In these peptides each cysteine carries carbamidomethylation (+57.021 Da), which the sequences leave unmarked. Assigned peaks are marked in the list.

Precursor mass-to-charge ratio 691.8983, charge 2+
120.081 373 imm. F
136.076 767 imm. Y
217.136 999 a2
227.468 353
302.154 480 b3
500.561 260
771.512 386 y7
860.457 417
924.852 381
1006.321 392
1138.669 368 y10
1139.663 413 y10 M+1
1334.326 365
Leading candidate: MLGYFSLIGLLR (confidence 90%)
Mass error: +2.1 ppm | Cleavages seen: 3 of 11 | Order not fixed by the main ion series: M1-L2, Y4-F5, S6-R12

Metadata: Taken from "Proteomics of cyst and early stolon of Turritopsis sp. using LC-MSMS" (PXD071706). Experimental condition: organism: Turritopsis sp; material: cyst; treatment: mechanical injury. Digestion enzyme: trypsin. Instrument = LTQ Orbitrap; fragmentation = HCD.